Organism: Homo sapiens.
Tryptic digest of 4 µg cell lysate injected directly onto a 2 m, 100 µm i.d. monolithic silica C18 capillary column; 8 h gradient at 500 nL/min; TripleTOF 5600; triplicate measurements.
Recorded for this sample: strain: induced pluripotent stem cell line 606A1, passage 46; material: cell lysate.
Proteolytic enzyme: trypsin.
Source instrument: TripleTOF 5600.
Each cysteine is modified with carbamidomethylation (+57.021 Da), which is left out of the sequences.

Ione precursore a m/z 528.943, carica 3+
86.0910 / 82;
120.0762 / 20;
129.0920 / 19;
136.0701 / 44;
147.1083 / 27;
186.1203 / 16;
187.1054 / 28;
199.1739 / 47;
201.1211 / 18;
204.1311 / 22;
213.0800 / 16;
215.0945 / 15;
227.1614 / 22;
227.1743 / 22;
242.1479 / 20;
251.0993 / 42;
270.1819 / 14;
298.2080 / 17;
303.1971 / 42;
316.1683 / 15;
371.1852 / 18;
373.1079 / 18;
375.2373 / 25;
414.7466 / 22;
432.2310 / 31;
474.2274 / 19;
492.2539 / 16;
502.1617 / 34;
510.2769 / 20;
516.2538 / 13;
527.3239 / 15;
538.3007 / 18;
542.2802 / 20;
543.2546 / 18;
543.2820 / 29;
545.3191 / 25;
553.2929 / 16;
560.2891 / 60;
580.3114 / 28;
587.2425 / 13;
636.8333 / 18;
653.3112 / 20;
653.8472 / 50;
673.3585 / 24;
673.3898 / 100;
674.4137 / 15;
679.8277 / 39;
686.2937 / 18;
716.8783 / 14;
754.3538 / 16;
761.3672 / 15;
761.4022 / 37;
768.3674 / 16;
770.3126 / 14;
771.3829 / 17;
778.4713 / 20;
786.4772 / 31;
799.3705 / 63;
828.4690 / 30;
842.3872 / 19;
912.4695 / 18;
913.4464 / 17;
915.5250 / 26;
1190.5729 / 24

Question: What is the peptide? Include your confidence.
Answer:
- LLAPDCEIIQEVGK 99%

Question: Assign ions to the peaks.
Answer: y2-NH3+ 187.1054, y2+ 204.1311, b2+ 227.1743, b3+ 298.2080, y3+ 303.1971, internal-PDCE 502.1617, y5-NH3+ 543.2820, y6+ 673.3898, y12++ 679.8277, y7+ 786.4772, b7+ 799.3705, y8+ 915.5250, y10+ 1190.5729

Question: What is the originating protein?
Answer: Exosome complex component RRP40 (EXOSC3, Q9NQT5), residues 210 to 223.

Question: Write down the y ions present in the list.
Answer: y2, y3, y6, y7, y8, y10 and y12.

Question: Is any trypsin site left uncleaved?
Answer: No, none.

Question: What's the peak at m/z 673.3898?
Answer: Ion y6+ is the peak at m/z 673.3898: the last 6 residues (IQEVGK), charge 1+.